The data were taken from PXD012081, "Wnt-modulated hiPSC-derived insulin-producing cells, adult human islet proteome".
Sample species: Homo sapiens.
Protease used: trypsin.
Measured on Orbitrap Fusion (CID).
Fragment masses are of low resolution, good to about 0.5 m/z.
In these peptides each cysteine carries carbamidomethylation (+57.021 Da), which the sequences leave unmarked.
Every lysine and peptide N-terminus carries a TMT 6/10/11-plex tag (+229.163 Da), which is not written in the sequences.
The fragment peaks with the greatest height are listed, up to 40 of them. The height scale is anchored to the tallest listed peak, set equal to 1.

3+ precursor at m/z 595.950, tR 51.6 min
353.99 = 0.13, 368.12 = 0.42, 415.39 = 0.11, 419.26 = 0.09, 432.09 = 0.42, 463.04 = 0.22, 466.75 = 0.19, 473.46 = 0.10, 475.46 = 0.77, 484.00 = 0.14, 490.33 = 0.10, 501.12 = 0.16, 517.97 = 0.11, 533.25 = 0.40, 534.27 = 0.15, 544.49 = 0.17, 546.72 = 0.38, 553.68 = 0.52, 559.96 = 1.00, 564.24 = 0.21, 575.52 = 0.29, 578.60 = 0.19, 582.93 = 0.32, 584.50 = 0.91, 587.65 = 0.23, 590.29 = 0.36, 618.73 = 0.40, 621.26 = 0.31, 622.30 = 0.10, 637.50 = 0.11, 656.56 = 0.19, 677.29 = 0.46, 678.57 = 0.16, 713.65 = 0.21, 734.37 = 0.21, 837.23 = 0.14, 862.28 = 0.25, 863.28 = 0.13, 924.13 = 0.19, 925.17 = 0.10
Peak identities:
y4	533.25
y6 +SG	677.29
y7 +C	837.23
y7²⁺	419.26
b2 +LM[+15.9949]	490.33
b3 +M	621.26
b4 +L	734.37
b5 +Q	862.28
b6²⁺ +S	475.46
y4 M+1	534.27
b3 M+1	622.30
b5 M+1	863.28
Potential peptides:
1. LM[+15.9949]MLQSCSGPTCR, 70%
2. LMM[+15.9949]LQSCSGPTCR, 30%
Source protein: N-acetylglucosamine-6-sulfatase (GNS, P15586); Residues: 507-519; Species: Homo sapiens; Precursor neutral mass: 1784.828 Da